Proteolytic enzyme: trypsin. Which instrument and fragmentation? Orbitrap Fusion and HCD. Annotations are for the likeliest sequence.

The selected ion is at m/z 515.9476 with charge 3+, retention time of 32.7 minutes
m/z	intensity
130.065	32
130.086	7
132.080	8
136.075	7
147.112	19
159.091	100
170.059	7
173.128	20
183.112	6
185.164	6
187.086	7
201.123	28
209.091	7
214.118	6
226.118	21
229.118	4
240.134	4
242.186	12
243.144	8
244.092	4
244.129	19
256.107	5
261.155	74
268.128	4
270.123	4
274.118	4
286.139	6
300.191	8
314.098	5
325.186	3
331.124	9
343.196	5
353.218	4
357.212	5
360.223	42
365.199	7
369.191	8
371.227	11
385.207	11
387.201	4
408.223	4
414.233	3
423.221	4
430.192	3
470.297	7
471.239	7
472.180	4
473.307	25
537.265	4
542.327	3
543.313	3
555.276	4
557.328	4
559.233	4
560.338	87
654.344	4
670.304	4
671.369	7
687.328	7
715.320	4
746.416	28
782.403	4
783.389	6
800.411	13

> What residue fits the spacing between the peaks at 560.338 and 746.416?
The spacing comes out at 186.078. That corresponds to tryptophan (W), residue mass 186.079.

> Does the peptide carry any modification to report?
Negative.

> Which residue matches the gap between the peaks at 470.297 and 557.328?
The interval measures 87.031 and matches serine (S), residue mass 87.032.

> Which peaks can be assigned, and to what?
y1 147.112 | y2 261.155 | y3 360.223 | y5 560.338 | y6 746.416 | b2 242.186 | b3 371.227 | b4 470.297 | b5 557.328 | b6 671.369 | b7 800.411 | y1-17 130.086 | y2-18 243.144 | y2-17 244.129 | y3-17 343.196 | y5-18 542.327 | y5-17 543.313 | y6-17^2 365.199 | b3-18 353.218 | b6-17 654.344 | b7-18 782.403 | b7-17 783.389 | internal-TV-28 173.128 | internal-TV-18 183.112 | internal-TV 201.123 | internal-VN 214.118 | internal-EV 229.118 | internal-NE 244.092 | internal-TVV 300.191 | internal-SNE 331.124 | internal-KEV 357.212 | internal-WTV-18 369.191 | internal-WTV 387.201 | internal-TVVN 414.233 | internal-EVSN 430.192 | W immonium 159.091

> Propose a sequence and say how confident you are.
IKEVSNEWTVVNK
Confidence: 0.99

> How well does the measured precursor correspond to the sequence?
By calculation the m/z is 515.9472, which means an error of +0.7 ppm.